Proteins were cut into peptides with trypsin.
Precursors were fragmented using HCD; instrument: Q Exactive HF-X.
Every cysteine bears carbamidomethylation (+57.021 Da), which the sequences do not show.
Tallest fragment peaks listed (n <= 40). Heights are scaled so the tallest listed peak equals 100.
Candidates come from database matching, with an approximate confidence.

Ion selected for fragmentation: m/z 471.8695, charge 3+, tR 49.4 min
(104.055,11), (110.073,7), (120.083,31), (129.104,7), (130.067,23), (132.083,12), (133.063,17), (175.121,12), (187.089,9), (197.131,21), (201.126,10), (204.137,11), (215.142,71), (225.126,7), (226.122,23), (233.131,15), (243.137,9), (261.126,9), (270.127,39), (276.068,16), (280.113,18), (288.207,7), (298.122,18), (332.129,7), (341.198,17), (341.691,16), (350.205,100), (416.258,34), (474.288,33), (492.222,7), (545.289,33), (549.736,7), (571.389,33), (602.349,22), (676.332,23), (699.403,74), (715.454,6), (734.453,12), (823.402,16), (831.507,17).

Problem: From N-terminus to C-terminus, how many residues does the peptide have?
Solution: It contains 11 residues.

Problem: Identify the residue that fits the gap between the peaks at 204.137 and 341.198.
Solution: The spacing of 137.061 matches histidine (H), whose residue mass is 137.059.

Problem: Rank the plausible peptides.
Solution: EWDCFMGFHGK - 0.99

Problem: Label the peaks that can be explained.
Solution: immonium M at 104.055, immonium H at 110.073, immonium F at 120.083, y1-H2O+ at 129.104, y2+ at 204.137, b2-H2O+ at 298.122, y3+ at 341.198, y8++ at 492.222, y5+ at 545.289, y9++ at 549.736, y6+ at 676.332, y7+ at 823.402